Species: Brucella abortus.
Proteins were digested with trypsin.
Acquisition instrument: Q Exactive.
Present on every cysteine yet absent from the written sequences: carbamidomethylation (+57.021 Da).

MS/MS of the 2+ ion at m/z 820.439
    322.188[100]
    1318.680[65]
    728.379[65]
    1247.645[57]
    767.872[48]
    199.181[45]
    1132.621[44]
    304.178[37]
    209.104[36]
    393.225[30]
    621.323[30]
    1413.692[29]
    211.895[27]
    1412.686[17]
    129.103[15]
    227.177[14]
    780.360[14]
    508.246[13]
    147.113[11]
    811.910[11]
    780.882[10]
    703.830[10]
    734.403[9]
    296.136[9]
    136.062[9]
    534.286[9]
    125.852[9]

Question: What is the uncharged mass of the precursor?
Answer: Result 1638.863 Da; calc: (m/z − 1.00728) × 2.

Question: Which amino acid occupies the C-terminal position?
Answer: Lysine, i.e. K.

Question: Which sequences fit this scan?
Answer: ALHAN(deam)GVEILSTGGTAK (confident)

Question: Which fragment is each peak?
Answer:
129.103: y1-H2O
147.113: y1
199.181: internal IL-CO
209.104: internal HA
227.177: internal IL
304.178: b3-H2O
322.188: b3
393.225: b4
508.246: b5
534.286: y6
621.323: y7
728.379: y15²⁺
734.403: y8
811.910: precursor-NH3²⁺
1132.621: y12
1247.645: y13
1318.680: y14

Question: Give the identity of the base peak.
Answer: The ion observed at m/z 322.188 is b3. It represents the first 3 residues (ALH), charge 1+.